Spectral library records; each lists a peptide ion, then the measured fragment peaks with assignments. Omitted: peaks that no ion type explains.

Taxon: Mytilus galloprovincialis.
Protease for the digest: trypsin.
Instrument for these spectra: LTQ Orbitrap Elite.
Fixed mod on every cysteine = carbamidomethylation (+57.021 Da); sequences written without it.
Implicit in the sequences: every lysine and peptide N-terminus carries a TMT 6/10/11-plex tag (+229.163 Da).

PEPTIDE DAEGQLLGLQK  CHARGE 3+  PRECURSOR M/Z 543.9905
[
730.36 999 b(5)
230.17 533 cleaved tag
702.36 426 a(5)
376.28 389 y(1)
674.44 388 y(4)
843.44 335 b(6)
602.30 317 b(4)
504.33 303 y(2)
416.23 169 b(2)
345.20 116 b(1)
]
ID confidence: almost certain, 99%

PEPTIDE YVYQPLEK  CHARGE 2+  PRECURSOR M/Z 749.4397
[
230.17 999 cleaved tag
393.23 576 b(1)
715.46 529 y(4)
492.30 411 b(2)
655.37 274 b(3)
365.24 270 a(1)
376.28 250 y(1)
783.42 192 b(4)
464.31 177 a(2)
136.08 148 imm(Y)
755.43 120 a(4)
505.32 115 y(2)
627.37 86 a(3)
826.49 75 y(5)-NH3
1006.58 54 y(6)
618.40 53 y(3)
843.51 36 y(5)
340.19 27 PLE internal
]
ID confidence: almost certain, 99%